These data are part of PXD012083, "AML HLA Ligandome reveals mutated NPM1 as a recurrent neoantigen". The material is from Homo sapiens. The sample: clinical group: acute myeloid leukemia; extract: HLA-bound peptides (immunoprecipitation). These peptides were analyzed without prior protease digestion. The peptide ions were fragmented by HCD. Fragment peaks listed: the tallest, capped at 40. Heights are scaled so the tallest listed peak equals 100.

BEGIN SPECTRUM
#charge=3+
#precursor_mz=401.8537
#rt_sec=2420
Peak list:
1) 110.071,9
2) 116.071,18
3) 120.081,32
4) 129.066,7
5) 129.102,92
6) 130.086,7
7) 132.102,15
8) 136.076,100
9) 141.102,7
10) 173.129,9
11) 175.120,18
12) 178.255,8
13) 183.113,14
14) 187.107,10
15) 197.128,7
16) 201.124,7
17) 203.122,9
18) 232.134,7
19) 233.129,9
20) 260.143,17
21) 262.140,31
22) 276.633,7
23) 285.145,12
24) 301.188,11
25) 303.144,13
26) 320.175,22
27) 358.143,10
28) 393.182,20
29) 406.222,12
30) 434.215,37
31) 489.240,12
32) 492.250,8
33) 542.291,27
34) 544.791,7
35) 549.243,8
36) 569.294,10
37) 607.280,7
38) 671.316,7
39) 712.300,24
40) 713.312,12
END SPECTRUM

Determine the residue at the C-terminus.
Aspartate, i.e. D.

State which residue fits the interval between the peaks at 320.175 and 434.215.
Gap of 114.040 observed, consistent with residue mass 114.043 for asparagine (N).

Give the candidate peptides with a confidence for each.
YRNYDVMKD
ID confidence: 99%

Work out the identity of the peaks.
262.14 is y2, 393.18 is y3, 492.25 is y4, 607.28 is y5, 320.18 is b2, 434.22 is b3, 712.30 is b5, 303.14 is b2-NH3, 406.22 is a3, 549.24 is internal RNYD, 136.08 is immonium Y

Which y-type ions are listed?
y2, y3, y4 and y5.

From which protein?
Cytochrome c oxidase subunit 6C (COX6C, P09669), residues 53 to 61.

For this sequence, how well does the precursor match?
The m/z calculates to 401.8536, so the error is +0.2 ppm.